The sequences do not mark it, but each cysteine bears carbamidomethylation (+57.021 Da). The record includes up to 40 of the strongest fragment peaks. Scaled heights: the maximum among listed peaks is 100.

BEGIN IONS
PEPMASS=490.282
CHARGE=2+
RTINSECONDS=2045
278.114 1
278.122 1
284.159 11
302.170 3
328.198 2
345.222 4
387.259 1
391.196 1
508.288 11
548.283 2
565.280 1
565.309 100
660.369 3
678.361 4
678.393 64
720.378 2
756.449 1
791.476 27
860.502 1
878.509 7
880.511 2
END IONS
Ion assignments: 565.31 (y5); 678.39 (y6); 791.48 (y7); 508.29 (y4); 284.16 (b3-H2O); 878.51 (y8); 345.22 (y3); 302.17 (b3); 328.20 (y3-NH3); 548.28 (y5-NH3); 860.50 (y8-H2O); 391.20 (IGYG internal); 278.11 (GYG internal)
Call: TSLIGYGLR
Confidence in the match: 99%
Runners-up: none in contention
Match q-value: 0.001; Source protein: Outer membrane protein assembly factor BamA (bamA, A0A0H3C9L0); Location: 574-582; Organism: Caulobacter vibrioides; Measured neutral mass: 978.549 Da; Specificity: one end was not made by the enzyme

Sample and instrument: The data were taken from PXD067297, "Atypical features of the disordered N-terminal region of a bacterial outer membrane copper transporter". Organism(s): Caulobacter vibrioides NA1000. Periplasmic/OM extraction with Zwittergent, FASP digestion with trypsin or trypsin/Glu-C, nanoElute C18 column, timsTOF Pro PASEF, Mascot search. The sample: strain: NA1000; medium: PYE. The proteins were cleaved with trypsin. The peptides were measured on timsTOF Pro.